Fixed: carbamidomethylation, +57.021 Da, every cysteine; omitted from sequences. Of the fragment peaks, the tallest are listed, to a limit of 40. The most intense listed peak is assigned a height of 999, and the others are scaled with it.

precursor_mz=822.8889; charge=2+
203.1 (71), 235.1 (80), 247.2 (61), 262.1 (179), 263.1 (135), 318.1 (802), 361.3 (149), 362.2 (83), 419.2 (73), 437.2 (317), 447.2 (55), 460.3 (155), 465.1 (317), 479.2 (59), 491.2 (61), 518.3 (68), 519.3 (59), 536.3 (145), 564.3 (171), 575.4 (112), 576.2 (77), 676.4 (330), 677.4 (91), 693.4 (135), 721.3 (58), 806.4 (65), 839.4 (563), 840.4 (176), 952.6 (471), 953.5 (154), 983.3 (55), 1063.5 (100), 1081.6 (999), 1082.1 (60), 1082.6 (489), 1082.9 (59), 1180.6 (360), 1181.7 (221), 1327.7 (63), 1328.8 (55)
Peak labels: b(2) 203.1 | y(2) 262.1 | b(3) 318.1 | y(3) 361.3 | a(4) 437.2 | b(4)-H2O 447.2 | y(4) 460.3 | b(4) 465.1 | a(5) 536.3 | b(5) 564.3 | y(5) 575.4 | y(6) 676.4 | y(6) 13C 677.4 | b(6) 693.4 | b(7) 806.4 | y(7) 839.4 | y(7) 13C 840.4 | y(8) 952.6 | y(8) 13C 953.5 | y(9)-H2O 1063.5 | y(9) 1081.6 | y(10) 1180.6 | y(10) 13C 1181.7 | y(11) 1327.7 | y(11) 13C 1328.8
Rank 1: SDDFVELYTDVVDK (confidence 0.99)
Theoretical neutral mass: 1643.7566 Da; Error: +4.0 ppm; Share of listed intensity explained: 81%; Bond coverage: 11 of 13; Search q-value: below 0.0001; Taxon: Nitrosopumilus maritimus; Residues the ladder does not order: S1-D2, D13-K14

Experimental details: Taxonomy: Nitrosopumilus maritimus SCM1. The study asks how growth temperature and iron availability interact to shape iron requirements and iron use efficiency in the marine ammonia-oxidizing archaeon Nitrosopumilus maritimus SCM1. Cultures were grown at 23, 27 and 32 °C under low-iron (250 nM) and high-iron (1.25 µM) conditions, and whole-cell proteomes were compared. The sample: strain: SCM1; material: whole cells; medium: trace metal clean medium with 1 mM ammonia. Protease for the digest: trypsin. Mass spectrometer: Orbitrap Fusion. MS2 resolution: low (0.5 m/z tolerance).